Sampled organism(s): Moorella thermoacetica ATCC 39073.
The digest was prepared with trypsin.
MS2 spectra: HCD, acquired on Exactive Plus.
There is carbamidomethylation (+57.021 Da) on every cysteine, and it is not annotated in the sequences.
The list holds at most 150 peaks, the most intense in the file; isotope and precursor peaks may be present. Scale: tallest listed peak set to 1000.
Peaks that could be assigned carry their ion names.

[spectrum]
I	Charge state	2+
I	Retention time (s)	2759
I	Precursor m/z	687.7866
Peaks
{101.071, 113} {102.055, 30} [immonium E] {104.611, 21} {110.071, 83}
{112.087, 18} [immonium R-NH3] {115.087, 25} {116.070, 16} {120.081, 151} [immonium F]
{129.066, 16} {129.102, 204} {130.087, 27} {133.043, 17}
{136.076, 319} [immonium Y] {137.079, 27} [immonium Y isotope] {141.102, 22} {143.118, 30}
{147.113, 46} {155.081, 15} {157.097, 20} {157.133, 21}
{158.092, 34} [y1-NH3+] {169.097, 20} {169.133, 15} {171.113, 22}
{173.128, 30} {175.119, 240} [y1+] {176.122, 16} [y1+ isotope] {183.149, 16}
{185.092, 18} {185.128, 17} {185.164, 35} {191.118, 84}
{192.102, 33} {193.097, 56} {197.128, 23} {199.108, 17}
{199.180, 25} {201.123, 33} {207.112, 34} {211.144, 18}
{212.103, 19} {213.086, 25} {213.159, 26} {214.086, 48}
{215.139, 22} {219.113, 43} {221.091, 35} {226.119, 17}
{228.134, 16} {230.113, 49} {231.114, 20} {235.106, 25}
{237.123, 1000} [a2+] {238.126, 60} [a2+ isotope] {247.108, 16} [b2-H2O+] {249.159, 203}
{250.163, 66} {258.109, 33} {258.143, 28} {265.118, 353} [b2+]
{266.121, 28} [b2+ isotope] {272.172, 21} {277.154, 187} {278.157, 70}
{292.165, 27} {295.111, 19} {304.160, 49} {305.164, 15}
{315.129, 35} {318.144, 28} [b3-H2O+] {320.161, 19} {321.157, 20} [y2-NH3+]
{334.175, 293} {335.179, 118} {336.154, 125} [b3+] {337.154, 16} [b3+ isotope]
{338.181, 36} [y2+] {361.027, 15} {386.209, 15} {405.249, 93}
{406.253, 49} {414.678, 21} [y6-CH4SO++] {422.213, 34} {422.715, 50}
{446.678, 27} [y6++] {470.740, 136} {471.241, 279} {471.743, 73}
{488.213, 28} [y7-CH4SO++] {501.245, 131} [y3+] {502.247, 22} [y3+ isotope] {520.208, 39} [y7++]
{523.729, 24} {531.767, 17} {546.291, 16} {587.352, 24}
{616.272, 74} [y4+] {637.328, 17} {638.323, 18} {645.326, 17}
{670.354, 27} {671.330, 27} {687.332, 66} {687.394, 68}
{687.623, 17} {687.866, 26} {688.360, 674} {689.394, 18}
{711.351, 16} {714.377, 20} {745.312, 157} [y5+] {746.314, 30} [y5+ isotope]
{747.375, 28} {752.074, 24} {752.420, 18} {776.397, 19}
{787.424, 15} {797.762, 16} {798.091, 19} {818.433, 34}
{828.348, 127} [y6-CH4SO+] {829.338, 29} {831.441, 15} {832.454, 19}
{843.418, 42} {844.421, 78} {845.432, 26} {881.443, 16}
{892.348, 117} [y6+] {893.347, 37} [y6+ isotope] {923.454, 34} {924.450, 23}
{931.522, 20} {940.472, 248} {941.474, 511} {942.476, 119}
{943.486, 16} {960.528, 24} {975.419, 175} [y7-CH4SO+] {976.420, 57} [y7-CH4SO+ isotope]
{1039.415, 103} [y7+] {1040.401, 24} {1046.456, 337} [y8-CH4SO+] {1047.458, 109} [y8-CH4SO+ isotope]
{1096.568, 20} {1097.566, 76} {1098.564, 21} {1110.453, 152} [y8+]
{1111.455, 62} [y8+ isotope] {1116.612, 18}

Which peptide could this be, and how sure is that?
  TYAFM[+15.9949]EDYYR [0.99]

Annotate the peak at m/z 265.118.
It is b2+ at m/z 265.118: the first 2 residues (TY), charge 1+.